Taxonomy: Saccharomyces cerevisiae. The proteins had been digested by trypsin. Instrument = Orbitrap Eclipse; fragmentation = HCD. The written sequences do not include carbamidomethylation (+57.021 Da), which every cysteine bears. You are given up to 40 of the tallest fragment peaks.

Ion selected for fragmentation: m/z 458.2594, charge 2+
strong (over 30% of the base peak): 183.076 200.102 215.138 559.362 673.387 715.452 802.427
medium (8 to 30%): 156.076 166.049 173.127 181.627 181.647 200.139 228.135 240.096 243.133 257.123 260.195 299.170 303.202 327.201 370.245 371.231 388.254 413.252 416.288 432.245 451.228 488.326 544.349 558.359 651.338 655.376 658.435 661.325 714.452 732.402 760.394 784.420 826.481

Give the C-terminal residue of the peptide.
K, lysine.

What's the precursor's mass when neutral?
914.504 Da, the result of (m/z minus 1.00728) times 2.

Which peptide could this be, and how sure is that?
* LEEQLGVK (99%)

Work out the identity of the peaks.
303.202 = y3+ +GVK; 416.288 = y4+ +L; 544.349 = y5+ +Q; 673.387 = y6+ +E; 802.427 = y7+ +E; 243.133 = b2+ +LE; 655.376 = y6-H2O+; 784.420 = y7-H2O+; 215.138 = a2+; 299.170 = internal-QLG

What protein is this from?
Nucleus-vacuole junction protein 2 (NVJ2, Q06833), residues 72 to 79.

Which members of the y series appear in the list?
y3, y4, y5, y6 and y7.

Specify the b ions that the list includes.
b2.

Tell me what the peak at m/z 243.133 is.
m/z: 243.133 | Ion: b2+ | Description: the first 2 residues (LE), charge 1+